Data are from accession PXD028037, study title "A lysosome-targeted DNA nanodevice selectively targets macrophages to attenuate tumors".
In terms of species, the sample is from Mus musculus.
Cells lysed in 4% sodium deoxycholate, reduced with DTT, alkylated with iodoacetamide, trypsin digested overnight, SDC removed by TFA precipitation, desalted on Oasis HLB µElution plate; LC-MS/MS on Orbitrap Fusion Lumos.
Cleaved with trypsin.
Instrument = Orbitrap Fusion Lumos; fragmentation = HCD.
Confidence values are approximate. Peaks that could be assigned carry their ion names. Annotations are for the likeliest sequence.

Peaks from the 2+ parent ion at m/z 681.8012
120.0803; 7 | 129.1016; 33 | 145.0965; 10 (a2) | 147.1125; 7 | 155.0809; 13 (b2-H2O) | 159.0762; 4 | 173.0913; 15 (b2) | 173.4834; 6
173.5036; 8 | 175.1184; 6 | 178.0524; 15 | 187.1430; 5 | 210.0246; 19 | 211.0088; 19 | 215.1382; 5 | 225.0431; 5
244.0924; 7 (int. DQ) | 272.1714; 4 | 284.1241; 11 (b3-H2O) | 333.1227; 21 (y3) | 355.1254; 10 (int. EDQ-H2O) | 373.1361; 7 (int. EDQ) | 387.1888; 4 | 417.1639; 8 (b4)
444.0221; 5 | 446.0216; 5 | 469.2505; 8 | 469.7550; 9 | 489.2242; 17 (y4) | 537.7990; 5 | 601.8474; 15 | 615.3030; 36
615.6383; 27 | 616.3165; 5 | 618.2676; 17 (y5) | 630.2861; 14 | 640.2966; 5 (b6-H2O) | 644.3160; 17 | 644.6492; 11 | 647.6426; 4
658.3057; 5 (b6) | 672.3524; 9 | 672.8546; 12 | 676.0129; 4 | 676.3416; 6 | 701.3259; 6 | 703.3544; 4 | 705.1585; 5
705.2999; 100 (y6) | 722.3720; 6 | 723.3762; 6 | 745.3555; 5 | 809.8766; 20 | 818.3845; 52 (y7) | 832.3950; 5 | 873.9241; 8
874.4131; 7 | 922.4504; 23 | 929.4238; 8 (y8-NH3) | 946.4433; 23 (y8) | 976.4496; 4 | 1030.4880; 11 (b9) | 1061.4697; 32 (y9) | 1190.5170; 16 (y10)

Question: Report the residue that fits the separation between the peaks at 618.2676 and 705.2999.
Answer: For a gap of 87.0323, the match is serine (S), with residue mass 87.0320.

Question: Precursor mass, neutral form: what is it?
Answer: Computed: 1361.588 Da. Method: (m/z − 1.00728) × 2.

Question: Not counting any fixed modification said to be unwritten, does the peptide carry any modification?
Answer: Yes, list carbamidomethylation on C11.

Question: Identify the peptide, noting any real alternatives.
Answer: ATEDQLSERPC(cam)G [99%]

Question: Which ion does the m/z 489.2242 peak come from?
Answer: The signal at m/z 489.2242 corresponds to y4, namely the last 4 residues (RPCG), charge 1+.

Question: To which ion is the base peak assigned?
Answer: The signal at m/z 705.2999 is annotated y6: the last 6 residues (SERPCG), charge 1+.

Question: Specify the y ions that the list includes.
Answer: y3, y4, y5, y6, y7, y8, y9 and y10.

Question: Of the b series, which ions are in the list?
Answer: b2, b4, b6 and b9.